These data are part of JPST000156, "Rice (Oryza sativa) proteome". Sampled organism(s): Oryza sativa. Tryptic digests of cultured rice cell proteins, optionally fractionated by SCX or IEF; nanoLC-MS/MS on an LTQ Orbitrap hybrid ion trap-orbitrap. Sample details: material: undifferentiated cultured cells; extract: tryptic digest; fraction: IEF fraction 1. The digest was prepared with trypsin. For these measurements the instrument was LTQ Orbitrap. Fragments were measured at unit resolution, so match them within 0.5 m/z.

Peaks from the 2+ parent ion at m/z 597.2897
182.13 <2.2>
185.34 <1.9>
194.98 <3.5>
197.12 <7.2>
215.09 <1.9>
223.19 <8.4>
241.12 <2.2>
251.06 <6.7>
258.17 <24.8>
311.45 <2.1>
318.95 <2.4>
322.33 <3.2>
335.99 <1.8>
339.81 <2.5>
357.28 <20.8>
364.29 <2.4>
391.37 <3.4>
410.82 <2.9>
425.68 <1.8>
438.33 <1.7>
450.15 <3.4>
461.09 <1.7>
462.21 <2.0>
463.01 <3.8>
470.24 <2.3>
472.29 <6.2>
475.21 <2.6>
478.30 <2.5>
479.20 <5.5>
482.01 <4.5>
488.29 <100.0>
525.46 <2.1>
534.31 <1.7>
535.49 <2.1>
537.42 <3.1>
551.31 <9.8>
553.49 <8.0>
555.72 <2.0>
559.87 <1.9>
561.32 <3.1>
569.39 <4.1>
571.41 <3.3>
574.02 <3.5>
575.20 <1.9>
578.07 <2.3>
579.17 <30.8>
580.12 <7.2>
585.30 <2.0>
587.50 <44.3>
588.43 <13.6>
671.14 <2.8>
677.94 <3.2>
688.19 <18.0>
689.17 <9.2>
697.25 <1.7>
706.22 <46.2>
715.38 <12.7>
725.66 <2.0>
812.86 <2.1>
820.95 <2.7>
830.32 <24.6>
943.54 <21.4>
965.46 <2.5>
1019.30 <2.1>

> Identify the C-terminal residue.
R, arginine.

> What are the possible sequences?
SYLDQVPTDR (0.99)

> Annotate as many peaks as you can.
223.19 a2, 251.06 b2, 364.29 b3, 391.37 y3, 470.24 y4-H2O, 472.29 y8^2, 479.20 b4, 488.29 y4, 569.39 y5-H2O, 587.50 y5, 688.19 b6-H2O, 689.17 b6-H2O iso1, 706.22 b6, 715.38 y6, 830.32 y7, 943.54 y8

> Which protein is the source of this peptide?
Membrane-associated protein (OSJNBa0017E08.17, Q8W3E6), residues 806 to 815 (not unique: other genes encoding it, 4).

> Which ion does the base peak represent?
That peak, m/z 488.29, is y4: the last 4 residues (PTDR), charge 1+.